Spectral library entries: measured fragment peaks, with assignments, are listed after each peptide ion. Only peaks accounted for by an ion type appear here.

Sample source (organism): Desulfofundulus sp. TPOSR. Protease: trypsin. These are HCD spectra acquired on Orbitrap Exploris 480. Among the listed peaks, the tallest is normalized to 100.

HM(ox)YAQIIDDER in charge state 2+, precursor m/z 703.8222
```
110.072 [80%] [Imm-H]
158.093 [4%] [y1-17]
175.120 [20%] [y1]
221.105 [34%] [b2-64]
285.102 [42%] [b2]
304.164 [64%] [y2]
384.167 [10%] [b3-64]
419.193 [13%] [y3]
455.205 [5%] [b4-64]
534.218 [9%] [y4]
647.295 [16%] [y5]
671.826 [100%] [p-64^2]
694.830 [9%] [p-18^2]
871.423 [6%] [y7-17]
888.454 [14%] [y7]
959.483 [34%] [y8]
1039.496 [12%] [b9-64]
1122.546 [95%] [y9]
1205.586 [36%] [y10-64]
1269.602 [22%] [y10]
```
Assignment confidence: very likely

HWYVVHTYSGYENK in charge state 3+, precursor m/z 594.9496
```
102.055 [5%] [Imm-E]
110.072 [100%] [Imm-H]
129.103 [34%] [y1-18]
130.087 [8%] [y1-17]
136.076 [13%] [Imm-Y]
147.113 [11%] [y1]
159.093 [4%] [Imm-W]
244.130 [19%] [y2-17]
261.156 [15%] [y2]
296.152 [19%] [a2]
324.147 [27%] [b2]
350.149 [7%] [WY internal]
411.706 [11%] [b6^2]
453.228 [12%] [b7-18^2]
462.230 [11%] [b7^2]
487.211 [5%] [b3]
540.740 [5%] [y9-18^2]
549.747 [6%] [y9^2]
586.278 [17%] [b4]
589.278 [14%] [p-17^3]
606.790 [9%] [b10-18^2]
610.277 [5%] [y5]
615.795 [7%] [b10^2]
685.349 [24%] [b5]
697.319 [14%] [y6]
730.350 [7%] [y12^2]
823.386 [6%] [y13^2]
823.892 [8%] [y13^2 13C]
860.386 [15%] [y7]
961.427 [14%] [y8]
1098.472 [5%] [y9]
```
Assignment confidence: near certain

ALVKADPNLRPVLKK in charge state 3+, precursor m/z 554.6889
```
101.108 [3%] [Imm-K]
129.103 [100%] [y1-18]
130.087 [19%] [y1-17]
147.113 [36%] [y1]
157.134 [32%] [a2]
185.129 [39%] [b2]
228.172 [10%] [VK internal]
242.187 [3%] [LK internal]
275.209 [8%] [y2]
284.198 [6%] [b3]
315.168 [13%] [KAD internal]
414.235 [10%] [VKAD internal]
460.294 [11%] [y12^3]
483.333 [5%] [b5]
493.313 [17%] [y13^3]
524.344 [6%] [y9-17^2]
531.005 [7%] [y14^3]
532.853 [84%] [y9^2]
539.822 [4%] [b10^2]
548.685 [12%] [p-18^3]
584.417 [4%] [y5]
590.362 [7%] [y10^2]
598.358 [37%] [b6]
616.879 [18%] [y11-18^2]
625.886 [39%] [y11^2]
637.883 [8%] [b12^2]
677.408 [4%] [b7-18]
680.925 [6%] [y12-18^2]
689.932 [51%] [y12^2]
694.429 [15%] [b13^2]
730.461 [3%] [y13-18^2]
739.467 [31%] [y13^2]
758.482 [16%] [b14^2]
905.518 [4%] [b9-17]
1064.696 [14%] [y9]
1232.759 [4%] [y11-18]
1250.764 [4%] [y11]
```
Assignment confidence: near certain